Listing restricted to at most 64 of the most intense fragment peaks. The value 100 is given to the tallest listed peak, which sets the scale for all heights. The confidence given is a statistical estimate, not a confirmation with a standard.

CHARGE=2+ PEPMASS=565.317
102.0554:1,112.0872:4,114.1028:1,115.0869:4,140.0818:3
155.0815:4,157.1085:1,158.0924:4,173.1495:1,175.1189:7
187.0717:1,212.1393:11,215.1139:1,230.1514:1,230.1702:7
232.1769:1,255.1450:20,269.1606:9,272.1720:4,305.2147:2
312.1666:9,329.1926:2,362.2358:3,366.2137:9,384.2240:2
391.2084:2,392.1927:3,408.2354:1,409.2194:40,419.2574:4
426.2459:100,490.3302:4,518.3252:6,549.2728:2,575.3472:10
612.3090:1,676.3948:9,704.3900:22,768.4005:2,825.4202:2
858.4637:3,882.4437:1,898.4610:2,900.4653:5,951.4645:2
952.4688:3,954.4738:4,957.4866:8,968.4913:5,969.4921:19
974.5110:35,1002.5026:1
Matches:
* [TMTpro]-GGVGEPGPR, very high
Molecular formula: C42[13C]7H81N13[15N]2O15
Calculated monoisotopic mass: 1128.6212 Da
Cleavages seen: 8 of 8
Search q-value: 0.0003
Order not fixed by the main ion series: none
Peak assignments: 102.0554 imm(E); 112.0872 imm(R-NH3); 155.0815 internal PG; 157.1085 y1-H2O; 158.0924 y1-NH3; 175.1189 y1; 187.0717 internal GE; 255.1450 y2-NH3; 272.1720 y2; 305.2147 cleaved tag; 312.1666 y3-NH3; 329.1926 y3; 362.2358 b1; 408.2354 y4-H2O; 409.2194 y4-NH3; 419.2574 b2; 426.2459 y4; 490.3302 a3; 518.3252 b3; 575.3472 b4; 612.3090 y6; 676.3948 a5; 704.3900 b5; 768.4005 y8; 858.4637 b7

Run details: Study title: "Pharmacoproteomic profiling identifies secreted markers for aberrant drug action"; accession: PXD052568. The sample derives from Homo sapiens. Experimental condition: strain: HepaRG. Peptides were generated by digestion with trypsin.